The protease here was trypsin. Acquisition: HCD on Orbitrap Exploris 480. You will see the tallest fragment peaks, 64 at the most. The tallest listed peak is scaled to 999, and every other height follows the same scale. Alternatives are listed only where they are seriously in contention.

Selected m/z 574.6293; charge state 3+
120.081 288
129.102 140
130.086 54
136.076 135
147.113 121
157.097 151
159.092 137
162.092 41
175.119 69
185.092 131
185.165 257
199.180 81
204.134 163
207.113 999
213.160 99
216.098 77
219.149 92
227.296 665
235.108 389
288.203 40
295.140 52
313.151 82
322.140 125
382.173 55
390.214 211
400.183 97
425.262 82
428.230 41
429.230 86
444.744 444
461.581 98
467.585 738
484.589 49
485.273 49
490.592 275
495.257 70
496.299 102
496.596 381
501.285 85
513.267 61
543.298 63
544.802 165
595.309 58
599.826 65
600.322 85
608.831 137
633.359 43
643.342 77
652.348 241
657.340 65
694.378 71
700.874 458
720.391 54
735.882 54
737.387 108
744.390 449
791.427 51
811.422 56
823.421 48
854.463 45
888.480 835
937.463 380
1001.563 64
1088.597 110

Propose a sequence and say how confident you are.
SFSPSQSLPASHAHLR - 0.99

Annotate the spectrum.
120.081 imm. F, 157.097 internal SP-CO, 175.119 y_1, 185.092 internal SP, 207.113 a_2, 216.098 internal SQ, 235.108 b_2, 288.203 y_2, 295.140 internal PSQ-H2O, 313.151 internal PSQ, 322.140 b_3, 400.183 internal SPSQ, 425.262 y_3, 444.744 y_8++, 467.585 y_13+++, 496.299 y_4, 496.596 y_14+++, 501.285 y_9++, 513.267 internal PSQSL, 544.802 y_10++, 599.826 y_11-H2O++, 600.322 y_11-NH3++, 608.831 y_11++, 633.359 y_5, 643.342 y_12-H2O++, 652.348 y_12++, 700.874 y_13++, 720.391 y_6, 735.882 y_14-NH3++, 744.390 y_14++, 791.427 y_7, 888.480 y_8, 1001.563 y_9, 1088.597 y_10